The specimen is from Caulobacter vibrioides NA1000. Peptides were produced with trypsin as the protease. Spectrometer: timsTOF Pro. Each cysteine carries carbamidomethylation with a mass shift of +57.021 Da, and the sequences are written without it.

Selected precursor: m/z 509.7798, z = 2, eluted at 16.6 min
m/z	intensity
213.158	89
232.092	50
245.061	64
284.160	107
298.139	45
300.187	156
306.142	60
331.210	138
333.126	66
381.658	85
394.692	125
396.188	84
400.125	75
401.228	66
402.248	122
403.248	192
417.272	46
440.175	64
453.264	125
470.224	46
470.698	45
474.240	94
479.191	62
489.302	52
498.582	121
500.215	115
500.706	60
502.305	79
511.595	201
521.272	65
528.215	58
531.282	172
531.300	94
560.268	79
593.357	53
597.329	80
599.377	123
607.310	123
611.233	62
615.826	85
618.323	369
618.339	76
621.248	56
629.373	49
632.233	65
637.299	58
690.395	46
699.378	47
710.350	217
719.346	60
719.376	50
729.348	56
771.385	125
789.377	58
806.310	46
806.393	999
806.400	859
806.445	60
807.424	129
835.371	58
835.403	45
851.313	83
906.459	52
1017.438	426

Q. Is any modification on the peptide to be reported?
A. No modification to report.

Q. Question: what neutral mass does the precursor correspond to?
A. The neutral mass is 1017.545 Da, from (m/z − 1.00728) × 2.

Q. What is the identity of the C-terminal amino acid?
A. Arginine [R].

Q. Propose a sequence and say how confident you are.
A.
1. VISTSEAVGR, near certain, 99%

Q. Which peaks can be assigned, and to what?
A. b2 = 213.16; b3 = 300.19; y3 = 331.21; y8-H2O^2 = 394.69; y4 = 402.25; y5 = 531.28; y6 = 618.32; y7 = 719.38; y8-NH3 = 789.38; y8 = 806.40

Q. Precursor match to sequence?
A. Error in ppm: -0.4 (calculated m/z 509.7800).